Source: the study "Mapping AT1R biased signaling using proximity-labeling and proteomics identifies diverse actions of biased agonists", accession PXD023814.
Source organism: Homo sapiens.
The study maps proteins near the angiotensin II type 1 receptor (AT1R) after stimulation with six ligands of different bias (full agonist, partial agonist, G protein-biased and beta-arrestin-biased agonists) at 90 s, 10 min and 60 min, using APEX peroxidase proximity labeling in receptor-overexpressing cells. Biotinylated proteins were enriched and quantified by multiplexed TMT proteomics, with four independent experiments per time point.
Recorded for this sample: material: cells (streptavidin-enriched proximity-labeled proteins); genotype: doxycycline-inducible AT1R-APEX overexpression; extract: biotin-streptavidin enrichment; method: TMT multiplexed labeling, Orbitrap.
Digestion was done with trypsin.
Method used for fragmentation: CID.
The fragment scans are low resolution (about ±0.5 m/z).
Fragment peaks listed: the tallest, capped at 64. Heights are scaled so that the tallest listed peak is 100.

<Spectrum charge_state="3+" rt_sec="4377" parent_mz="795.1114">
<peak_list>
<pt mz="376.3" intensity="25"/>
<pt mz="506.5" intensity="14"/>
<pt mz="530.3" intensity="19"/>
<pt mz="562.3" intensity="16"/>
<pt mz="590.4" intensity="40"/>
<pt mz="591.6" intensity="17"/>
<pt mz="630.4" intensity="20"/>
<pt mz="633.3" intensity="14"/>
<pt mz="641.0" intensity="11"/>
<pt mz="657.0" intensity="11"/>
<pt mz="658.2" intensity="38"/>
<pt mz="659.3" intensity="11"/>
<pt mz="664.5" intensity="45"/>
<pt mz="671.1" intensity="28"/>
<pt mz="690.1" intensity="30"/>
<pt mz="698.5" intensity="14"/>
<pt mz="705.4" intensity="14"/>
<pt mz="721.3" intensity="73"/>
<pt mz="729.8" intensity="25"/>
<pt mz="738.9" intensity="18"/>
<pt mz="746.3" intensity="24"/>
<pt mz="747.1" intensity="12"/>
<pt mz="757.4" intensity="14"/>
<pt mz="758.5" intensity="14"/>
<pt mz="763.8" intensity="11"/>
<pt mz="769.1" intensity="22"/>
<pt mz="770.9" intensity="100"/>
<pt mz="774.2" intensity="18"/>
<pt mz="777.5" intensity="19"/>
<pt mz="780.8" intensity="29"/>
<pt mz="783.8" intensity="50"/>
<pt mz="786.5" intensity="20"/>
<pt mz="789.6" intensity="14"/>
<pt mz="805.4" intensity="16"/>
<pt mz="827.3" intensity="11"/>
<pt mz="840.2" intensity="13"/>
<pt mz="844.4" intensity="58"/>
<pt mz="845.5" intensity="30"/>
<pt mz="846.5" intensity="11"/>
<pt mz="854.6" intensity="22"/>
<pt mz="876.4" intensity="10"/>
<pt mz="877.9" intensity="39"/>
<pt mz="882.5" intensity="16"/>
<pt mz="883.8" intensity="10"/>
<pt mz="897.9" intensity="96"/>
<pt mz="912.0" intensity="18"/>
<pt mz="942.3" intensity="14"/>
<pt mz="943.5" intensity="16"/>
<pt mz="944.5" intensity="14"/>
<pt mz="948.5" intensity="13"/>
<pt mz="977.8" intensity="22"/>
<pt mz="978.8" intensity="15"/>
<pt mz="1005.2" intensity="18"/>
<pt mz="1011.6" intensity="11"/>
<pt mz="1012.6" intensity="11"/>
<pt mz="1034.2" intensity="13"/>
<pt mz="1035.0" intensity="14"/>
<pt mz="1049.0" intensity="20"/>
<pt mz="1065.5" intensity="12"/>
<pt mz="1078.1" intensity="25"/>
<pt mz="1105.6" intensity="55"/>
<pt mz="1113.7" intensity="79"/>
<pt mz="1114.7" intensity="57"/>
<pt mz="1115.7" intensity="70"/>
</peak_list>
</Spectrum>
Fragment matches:
376.3	y1
590.4	y3
1065.5	y7
877.9	y13^2
942.3	y14^2
977.8	y15^2
1034.2	y16^2
630.4	b4
897.9	b14^2
Rank 1: [TMT6plex]-SLAEGNLLYQPQLDTLK[TMT6plex], carrying a sodium ion in place of a proton (+21.982 Da) at an undetermined site (confidence 90%)
Protein: Vacuolar protein sorting-associated protein 37B (VPS37B, Q9H9H4) | Neutral mass: 2382.312 Da